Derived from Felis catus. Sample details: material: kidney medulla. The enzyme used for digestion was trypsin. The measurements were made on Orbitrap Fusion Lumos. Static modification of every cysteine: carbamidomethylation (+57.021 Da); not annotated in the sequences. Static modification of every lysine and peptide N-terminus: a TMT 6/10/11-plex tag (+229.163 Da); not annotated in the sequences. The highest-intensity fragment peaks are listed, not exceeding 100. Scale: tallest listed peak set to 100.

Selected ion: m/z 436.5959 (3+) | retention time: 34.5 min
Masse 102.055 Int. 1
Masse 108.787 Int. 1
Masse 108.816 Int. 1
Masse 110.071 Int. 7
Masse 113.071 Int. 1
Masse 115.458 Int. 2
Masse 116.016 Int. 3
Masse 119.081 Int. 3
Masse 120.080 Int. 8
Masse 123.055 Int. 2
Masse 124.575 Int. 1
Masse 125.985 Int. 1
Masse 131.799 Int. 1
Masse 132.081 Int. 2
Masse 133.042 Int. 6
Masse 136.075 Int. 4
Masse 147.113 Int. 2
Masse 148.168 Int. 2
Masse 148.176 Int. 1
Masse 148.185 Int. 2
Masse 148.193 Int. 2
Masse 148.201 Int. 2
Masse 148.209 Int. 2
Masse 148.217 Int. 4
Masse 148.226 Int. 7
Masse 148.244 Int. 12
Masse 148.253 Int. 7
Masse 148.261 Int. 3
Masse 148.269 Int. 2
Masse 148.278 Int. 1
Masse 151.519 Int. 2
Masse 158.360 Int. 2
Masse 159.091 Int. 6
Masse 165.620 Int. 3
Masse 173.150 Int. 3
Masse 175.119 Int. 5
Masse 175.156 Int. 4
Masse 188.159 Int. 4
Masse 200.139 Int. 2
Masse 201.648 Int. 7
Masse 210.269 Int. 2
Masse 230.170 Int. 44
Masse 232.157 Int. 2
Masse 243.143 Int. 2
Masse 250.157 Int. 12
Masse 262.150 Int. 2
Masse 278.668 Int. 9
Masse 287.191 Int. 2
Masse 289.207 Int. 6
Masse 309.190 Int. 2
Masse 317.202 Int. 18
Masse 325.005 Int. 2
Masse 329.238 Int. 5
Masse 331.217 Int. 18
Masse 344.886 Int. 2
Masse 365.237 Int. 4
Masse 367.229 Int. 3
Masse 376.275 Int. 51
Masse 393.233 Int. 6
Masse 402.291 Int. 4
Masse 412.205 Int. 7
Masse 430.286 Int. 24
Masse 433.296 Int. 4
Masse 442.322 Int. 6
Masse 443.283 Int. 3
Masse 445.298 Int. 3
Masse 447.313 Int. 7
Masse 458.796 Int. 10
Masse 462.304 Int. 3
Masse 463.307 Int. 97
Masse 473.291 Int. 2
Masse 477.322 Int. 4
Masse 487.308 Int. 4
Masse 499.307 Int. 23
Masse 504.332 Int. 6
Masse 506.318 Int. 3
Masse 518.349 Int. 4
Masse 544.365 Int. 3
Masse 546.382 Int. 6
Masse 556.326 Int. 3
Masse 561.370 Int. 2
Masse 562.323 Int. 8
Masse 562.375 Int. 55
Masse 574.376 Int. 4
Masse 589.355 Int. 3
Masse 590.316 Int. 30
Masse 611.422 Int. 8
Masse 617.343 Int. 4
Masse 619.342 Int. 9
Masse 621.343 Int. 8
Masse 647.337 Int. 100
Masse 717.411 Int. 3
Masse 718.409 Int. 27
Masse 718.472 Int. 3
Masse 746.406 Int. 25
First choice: TVCGVVSK 99%
Modifications: only the fixed ones; Molecular formula: C51[13C]8H104N12[15N]2O16S; Theoretical neutral mass: 1306.7685 Da; Backbone bonds with an ion: 7 of 7; Source protein: hexokinase (HK1, A0ABI7Y7U3); Organism: Felis catus; Neutral mass: 1306.766 Da; Order taken from the database: none
Peak annotations:
ion	m/z
b4	647.337
y2	463.307
y3	562.375
y1	376.275
tag ion	230.170
b3	590.316
a5	718.409
b5	746.406
b2	430.286
b1	331.217
a4	619.342
a3	562.323
Imm-C(cam)	133.042
a2	402.291
y5	718.472
y3-H2O	544.365
y2-H2O	445.298
y2++	232.157